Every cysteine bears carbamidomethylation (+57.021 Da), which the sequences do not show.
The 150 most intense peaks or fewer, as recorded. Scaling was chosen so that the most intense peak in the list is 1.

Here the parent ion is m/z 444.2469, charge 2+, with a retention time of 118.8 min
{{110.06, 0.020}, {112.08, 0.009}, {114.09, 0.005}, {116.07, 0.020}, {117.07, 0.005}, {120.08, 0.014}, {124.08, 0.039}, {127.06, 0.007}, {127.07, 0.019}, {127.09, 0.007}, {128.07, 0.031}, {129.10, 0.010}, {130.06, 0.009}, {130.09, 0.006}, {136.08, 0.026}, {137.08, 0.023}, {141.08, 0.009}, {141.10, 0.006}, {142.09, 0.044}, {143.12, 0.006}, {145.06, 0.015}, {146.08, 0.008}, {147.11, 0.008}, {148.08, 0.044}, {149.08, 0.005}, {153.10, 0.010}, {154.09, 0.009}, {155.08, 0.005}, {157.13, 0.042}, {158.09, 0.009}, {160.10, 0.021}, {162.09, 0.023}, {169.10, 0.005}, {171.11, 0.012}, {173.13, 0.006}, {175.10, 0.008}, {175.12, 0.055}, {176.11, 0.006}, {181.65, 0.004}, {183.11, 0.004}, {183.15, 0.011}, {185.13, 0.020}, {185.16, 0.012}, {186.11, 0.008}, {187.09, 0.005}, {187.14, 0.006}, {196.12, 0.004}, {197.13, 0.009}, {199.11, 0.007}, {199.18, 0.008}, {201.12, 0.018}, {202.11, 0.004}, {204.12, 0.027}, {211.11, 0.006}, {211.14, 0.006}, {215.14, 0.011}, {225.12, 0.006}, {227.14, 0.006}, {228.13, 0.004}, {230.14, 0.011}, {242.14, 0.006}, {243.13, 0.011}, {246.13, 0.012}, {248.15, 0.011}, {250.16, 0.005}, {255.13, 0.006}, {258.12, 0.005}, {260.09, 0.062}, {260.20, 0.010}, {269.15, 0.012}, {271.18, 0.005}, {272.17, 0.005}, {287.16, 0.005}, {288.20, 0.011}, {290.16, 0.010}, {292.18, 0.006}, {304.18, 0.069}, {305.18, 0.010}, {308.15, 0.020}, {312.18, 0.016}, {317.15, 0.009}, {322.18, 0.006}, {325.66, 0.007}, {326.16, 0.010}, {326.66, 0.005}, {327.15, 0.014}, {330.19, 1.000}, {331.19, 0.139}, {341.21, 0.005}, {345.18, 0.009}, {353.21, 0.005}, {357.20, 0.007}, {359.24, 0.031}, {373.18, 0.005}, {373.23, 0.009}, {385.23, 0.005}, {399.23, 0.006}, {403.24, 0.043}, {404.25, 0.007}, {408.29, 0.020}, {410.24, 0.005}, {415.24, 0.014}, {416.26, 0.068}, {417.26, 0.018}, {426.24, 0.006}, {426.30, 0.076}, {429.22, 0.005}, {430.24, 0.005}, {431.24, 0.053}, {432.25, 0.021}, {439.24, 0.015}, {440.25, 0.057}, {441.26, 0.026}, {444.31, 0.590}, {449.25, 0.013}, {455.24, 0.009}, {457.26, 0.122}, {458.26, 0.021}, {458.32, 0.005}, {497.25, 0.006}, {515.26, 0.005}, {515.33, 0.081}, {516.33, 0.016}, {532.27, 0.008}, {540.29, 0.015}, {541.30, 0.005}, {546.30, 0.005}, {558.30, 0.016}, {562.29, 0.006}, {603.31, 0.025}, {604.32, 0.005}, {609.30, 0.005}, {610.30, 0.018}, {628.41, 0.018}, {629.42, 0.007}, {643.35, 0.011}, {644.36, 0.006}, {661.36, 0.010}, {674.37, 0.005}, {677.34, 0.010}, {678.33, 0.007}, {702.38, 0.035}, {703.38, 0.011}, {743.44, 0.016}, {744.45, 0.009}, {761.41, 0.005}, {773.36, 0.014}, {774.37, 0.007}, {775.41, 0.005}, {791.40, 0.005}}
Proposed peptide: SGDIVGAIR
How sure: 90%
Lower-ranked matches: -
Chemical formula: C37H66N12O13; Bonds covered: 7 of 8; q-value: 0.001; Organism: Mycobacterium tuberculosis; Measured neutral mass: 886.479 Da
Fragment assignments: 117.07: a2, 145.06: b2, 158.09: y1-17, 175.12: y1, 260.09: b3, 271.18: y2-17, 288.20: y2, 345.18: a4, 359.24: y3, 373.18: b4, 416.26: y4, 515.33: y5, 516.33: y5 13C, 628.41: y6, 629.42: y6 13C, 743.44: y7, 744.45: y7 13C

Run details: The sample analysed here came from Mycobacterium tuberculosis H37Rv. The sample was digested using trypsin. These spectra were measured on Orbitrap Eclipse.